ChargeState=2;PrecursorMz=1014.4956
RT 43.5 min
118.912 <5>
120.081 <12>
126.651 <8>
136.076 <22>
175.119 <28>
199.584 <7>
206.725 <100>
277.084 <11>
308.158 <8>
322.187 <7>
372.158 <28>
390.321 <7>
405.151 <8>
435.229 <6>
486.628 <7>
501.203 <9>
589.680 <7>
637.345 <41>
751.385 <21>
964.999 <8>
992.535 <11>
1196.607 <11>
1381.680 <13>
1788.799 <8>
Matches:
1. ELM(ox)EQGQGFGAINPAFFR (90%)
PTMs: oxidation on M3
Molecular formula: C91H134N24O27S
Precursor mass error: +9.6 ppm
Backbone bonds with an ion: 6 of 17
From protein: Dipeptide-binding protein (PF1408, Q8U121)
Precursor neutral mass: 2026.977 Da
Assignments:
120.081: imm(F)
175.119: y1
277.084: internal M(ox)E
322.187: y2
372.158: b3-H2O
501.203: b4-H2O
637.345: y5
751.385: y6
992.535: y9
1196.607: y11

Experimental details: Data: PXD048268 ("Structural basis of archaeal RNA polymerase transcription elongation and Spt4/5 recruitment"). The sample material stems from Pyrococcus furiosus. His-tag pulldown on MagneHis beads from lysed cells, acetone precipitation, SDS-PAGE with 23 gel slices, in-gel trypsin digestion, C18 nanoLC, Q Exactive HF DDA Top30; Mascot-merged results per lane. Sample conditions: material: His-tag affinity eluate from cell lysate; genotype: His-tagged rpoD (RNA polymerase subunit D); treatment: pulldown bait: His-tagged RNA polymerase; time: 12 hours growth; medium: half-strength SME with yeast extract, peptone, pyruvate; setting: 95 °C, anaerobic. Cleavage enzyme: trypsin. These spectra were measured on Q Exactive HF.